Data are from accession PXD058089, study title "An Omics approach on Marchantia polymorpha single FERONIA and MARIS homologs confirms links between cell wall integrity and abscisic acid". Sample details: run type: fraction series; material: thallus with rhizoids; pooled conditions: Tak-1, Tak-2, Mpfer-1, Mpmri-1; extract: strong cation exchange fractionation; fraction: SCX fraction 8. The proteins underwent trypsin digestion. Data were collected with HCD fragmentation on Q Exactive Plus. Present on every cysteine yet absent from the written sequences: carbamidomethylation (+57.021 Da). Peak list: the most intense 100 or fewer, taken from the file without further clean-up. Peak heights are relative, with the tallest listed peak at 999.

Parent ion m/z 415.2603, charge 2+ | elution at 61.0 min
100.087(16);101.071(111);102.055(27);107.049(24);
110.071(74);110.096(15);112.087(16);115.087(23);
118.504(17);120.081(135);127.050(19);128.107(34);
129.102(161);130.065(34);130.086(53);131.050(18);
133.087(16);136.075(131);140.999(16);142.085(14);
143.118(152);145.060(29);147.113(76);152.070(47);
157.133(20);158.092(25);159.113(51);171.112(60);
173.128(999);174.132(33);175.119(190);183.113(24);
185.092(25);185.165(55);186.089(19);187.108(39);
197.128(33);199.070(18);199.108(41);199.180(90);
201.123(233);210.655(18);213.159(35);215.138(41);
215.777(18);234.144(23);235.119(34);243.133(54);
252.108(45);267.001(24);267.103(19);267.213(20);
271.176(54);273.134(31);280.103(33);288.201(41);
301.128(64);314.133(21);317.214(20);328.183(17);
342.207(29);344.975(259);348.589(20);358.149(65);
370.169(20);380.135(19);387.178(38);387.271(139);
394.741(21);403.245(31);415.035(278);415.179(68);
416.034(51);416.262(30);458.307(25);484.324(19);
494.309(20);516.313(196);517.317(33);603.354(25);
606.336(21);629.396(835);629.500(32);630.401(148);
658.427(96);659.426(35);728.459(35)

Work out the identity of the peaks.
immonium E	102.055
immonium R-NH3	112.087
y1-NH3	158.092
a2	173.128
a2 iso1	174.132
y1	175.119
b2-H2O	183.113
internal-VL-CO	185.165
b2	201.123
internal-VL	213.159
internal-LE-CO	215.138
internal-LE	243.133
y2-NH3	271.176
y2	288.201
y3	387.271
y4	516.313
y4 iso1	517.317
y5	629.396
y5 iso1	630.401
y6	728.459

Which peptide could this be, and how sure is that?
* TVLEVLR (0.99)

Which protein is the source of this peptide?
Uncharacterized protein (AXG93_4123s1120, A0A176WJL1), residues 728 to 734.

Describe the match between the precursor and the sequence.
The expected m/z is 415.2607, making the error -1.0 ppm.

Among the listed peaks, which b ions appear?
b2.